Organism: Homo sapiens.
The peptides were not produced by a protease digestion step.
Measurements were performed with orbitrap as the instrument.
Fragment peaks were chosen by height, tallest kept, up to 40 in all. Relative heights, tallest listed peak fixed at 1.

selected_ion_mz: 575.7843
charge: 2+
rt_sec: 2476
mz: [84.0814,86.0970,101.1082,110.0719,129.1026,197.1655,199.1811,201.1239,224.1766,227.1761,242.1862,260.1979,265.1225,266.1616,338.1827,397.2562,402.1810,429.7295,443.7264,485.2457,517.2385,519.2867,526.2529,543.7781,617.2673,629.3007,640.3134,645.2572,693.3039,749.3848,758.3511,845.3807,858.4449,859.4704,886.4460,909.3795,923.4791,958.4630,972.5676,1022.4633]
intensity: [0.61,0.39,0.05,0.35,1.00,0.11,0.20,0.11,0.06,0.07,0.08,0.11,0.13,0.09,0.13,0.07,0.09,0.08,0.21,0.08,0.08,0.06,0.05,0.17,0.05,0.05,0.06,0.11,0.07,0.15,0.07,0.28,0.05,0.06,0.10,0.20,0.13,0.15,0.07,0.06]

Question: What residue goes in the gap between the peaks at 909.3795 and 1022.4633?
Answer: The gap amounts to 113.0838; the matching residue is leucine or isoleucine (L/I) at residue mass 113.0841.

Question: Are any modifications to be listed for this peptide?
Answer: Yes. Modification(s): oxidation on M9.

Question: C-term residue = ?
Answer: The residue is valine (V).

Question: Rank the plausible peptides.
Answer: {"KLSESGFHM[Oxidation]V": "near certain"}

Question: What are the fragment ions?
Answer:
immonium K-NH3: 84.0814
immonium L/I: 86.0970
a1: 101.1082
immonium H: 110.0719
y2-CH4SO: 201.1239
b2-H2O: 224.1766
b2: 242.1862
y2: 265.1225
y3-CH4SO: 338.1827
y3: 402.1810
b8^2: 443.7264
b9^2: 517.2385
y6: 693.3039
b7: 749.3848
y7-CH4SO: 758.3511
y8-CH4SO: 845.3807
a8: 858.4449
b8: 886.4460
y8: 909.3795
y9-CH4SO: 958.4630
y9: 1022.4633

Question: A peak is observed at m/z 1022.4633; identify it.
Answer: The m/z 1022.4633 peak is y9, meaning the last 9 residues (LSESGFHMV), charge 1+.

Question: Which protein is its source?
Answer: BTB/POZ domain-containing protein KCTD12 (KCTD12, Q96CX2), residues 283 to 292.

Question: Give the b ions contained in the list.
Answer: b2, b7, b8 and b9.

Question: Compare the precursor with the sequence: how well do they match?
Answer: That is an error of +4.5 ppm, since the calculated m/z is 575.7817.